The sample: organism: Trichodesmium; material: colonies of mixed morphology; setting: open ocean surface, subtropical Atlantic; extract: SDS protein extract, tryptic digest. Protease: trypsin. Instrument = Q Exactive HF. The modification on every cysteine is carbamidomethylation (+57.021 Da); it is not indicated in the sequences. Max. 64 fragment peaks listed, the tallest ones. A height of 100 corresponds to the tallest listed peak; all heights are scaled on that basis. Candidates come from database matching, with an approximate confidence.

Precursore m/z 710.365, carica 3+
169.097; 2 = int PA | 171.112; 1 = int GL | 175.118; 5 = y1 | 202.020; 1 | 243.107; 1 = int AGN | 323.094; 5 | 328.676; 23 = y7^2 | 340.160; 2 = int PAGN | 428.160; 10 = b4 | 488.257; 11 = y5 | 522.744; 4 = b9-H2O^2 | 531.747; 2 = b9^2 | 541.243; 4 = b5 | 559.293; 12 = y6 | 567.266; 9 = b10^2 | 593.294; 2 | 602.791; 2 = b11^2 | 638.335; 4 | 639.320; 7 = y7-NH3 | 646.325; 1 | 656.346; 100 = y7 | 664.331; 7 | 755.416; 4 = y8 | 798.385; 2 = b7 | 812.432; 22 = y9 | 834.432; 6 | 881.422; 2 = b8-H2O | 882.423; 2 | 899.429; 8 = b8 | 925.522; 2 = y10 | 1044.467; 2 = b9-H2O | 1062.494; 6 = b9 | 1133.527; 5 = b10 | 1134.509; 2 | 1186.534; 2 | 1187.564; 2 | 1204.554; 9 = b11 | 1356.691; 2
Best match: CLN[-17.0265]GLKETYAALGVPAGNAAR
ID confidence: medium
Measured neutral mass: 2128.073 Da